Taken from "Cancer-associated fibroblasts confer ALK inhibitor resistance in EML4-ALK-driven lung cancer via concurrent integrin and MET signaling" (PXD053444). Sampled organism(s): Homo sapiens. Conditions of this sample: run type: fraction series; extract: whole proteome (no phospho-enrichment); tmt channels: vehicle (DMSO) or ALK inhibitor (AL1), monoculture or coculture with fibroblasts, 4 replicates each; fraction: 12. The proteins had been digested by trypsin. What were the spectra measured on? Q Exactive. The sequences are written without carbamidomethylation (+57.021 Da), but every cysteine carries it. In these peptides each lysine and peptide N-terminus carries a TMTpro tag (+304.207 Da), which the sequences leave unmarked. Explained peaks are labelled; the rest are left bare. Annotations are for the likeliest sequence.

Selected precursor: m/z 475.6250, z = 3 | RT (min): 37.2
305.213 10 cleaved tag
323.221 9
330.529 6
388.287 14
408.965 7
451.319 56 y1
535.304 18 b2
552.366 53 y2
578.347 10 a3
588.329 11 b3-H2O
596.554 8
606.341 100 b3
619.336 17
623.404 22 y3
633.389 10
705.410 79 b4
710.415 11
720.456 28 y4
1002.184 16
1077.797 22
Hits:
1. ETAVPATK [very strong, 99%]
PTMs: only the fixed ones
Precursor mass error: -0.0 ppm
Bonds covered: 6 of 7
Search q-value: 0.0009
Source protein: Echinoderm microtubule-associated protein-like 1 (EML1, O00423)
Position in protein: 120-127
Organism: Homo sapiens